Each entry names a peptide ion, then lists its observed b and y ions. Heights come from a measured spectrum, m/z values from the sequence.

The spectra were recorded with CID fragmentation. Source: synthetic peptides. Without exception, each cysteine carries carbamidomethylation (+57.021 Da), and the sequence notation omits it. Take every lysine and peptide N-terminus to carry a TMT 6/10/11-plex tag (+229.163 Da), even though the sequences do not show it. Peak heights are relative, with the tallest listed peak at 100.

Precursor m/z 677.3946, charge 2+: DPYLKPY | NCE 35
279.134 4 y2
345.197 79 b1
442.250 1 b2
456.773 3 y5++
505.300 3 y6++
538.331 100 b5++
586.858 8 b6++
605.313 8 b3
636.392 11 y3
718.397 12 b4
749.476 7 y4
912.539 2 y5
1009.592 91 y6
1075.655 4 b5

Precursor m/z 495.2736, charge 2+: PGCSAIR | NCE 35
175.119 52 y1
288.203 7 y2
303.655 3 y5++
327.223 3 b1
332.166 6 y6++
359.240 12 y3
384.244 13 b2
446.272 23 y4
544.275 20 b3
606.303 17 y5
631.307 22 b4
663.324 21 y6
702.344 100 b5
815.428 98 b6

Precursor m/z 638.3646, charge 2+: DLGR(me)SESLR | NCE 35
345.197 10 b1
375.235 9 y3
451.251 3 b6++
458.281 2 b2
466.270 100 y8++
494.767 1 b7++
504.278 2 y4
515.303 4 b3
551.309 6 b8++
591.310 7 y5
685.419 1 b4
761.426 2 y6
772.451 1 b5
901.494 8 b6
931.532 8 y8
1101.610 5 b8

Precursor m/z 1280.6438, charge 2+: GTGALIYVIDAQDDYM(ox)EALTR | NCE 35
388.239 3 b2
389.251 1 y3
445.261 8 b3
460.288 12 y4
516.298 22 b4
589.330 4 y5
629.382 39 b5
736.366 2 y6
742.466 57 b6
899.429 30 y7
905.529 43 b7
1004.598 44 b8
1014.456 25 y8
1087.028 1 y19++
1117.682 33 b9
1129.483 8 y9
1232.709 100 b10
1257.542 12 y10
1303.746 9 b11
1328.579 62 y11
1431.804 13 b12
1443.606 24 y12
1546.831 41 b13
1556.690 22 y13
1655.758 15 y14
1661.858 31 b14
1818.821 27 y15
1824.922 6 b15
1931.906 7 y16
1971.957 2 b16

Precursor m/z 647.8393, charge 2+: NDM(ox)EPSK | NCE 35
344.213 12 b1
345.205 3 y4++
376.276 21 y1
418.723 3 y5++
459.240 100 b2
463.308 7 y2
476.236 5 y6++
560.361 95 y3
606.275 25 b3
689.403 9 y4
735.318 45 b4
836.439 44 y5
919.403 5 b6
951.465 8 y6